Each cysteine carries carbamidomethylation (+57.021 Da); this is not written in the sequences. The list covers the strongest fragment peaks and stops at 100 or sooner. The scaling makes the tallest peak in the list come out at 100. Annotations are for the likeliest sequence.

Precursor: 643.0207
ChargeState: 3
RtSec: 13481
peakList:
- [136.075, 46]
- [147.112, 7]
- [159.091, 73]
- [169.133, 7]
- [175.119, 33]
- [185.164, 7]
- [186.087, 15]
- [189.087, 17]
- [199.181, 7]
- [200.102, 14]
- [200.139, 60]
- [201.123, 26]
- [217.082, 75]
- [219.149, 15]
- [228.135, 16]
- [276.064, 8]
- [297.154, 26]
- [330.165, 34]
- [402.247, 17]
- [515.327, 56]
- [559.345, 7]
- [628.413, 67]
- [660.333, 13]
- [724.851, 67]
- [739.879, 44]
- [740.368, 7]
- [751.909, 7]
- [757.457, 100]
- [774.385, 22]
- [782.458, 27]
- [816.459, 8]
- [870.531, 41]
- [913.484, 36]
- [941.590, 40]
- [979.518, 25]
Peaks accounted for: 757.457: y6+; 217.082: b2+; 628.413: y5+; 200.139: internal QV-CO; 515.327: y4+; 870.531: y7+; 330.165: b3+; 175.119: y1+; 201.123: internal VT; 402.247: y3+; 189.087: a2+; 228.135: internal QV; 186.087: internal GQ; 200.102: internal QA
Leading candidate: SELVDGVTGQALEILQVR 99%
PTMs: none | Elemental formula: C83H143N23O29 | Precursor error: -1.0 ppm | Share of listed intensity explained: 53% | Bonds covered: 8 of 17 | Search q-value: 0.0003 | Protein match: HTH hxlR-type domain-containing protein (PP_0502, Q88QJ0) | Residues: 110-127 | Species: Pseudomonas putida | Precursor neutral mass: 1926.040 Da

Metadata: Source organism: Pseudomonas putida KT2440. Experimental condition: strain: PaW85 (KT2440 isogenic); material: whole cells; genotype: truA deletion; medium: M9 glucose + casamino acids; time: mid-log phase. The enzyme used for digestion was trypsin. The instrument in this experiment was LTQ Orbitrap XL.